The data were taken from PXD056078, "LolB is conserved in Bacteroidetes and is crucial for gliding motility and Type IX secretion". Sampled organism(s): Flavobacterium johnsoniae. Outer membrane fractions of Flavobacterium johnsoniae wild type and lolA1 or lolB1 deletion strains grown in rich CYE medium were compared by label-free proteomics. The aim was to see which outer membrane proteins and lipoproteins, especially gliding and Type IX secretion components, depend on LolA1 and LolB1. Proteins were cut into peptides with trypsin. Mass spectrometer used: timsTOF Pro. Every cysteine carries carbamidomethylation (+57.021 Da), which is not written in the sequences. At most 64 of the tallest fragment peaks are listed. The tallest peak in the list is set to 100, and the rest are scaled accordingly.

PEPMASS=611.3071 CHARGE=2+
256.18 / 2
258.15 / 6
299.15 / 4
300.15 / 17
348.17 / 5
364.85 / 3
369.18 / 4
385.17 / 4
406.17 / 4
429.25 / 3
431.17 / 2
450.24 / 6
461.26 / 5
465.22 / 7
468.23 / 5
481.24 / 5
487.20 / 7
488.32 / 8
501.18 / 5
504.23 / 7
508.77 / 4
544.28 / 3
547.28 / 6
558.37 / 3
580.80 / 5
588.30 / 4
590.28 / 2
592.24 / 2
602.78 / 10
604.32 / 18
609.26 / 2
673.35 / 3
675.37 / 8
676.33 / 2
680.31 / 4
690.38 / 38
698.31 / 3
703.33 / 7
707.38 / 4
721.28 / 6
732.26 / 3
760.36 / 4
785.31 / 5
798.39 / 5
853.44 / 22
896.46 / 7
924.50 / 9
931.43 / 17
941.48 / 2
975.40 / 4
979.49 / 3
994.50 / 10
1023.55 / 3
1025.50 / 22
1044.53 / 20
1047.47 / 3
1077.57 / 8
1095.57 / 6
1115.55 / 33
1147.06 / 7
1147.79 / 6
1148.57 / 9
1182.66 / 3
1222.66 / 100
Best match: [Gln->pyro-Glu]-QSVAYSDKNVK
Match confidence: strong
Molecular formula: C53H84N14O19; Matched intensity: 15%; Bonds covered: 4 of 10; Measured neutral mass: 1220.600 Da; Order taken from the database: Q1-S2, V3-A4, S6-D7, K8-K11
Peak identities:
488.32 → y4+
690.38 → y6+ +SD
853.44 → y7+ +Y
1023.55 → y9+ +VA
369.18 → b4+
673.35 → y6-NH3+
547.28 → y10-NH3++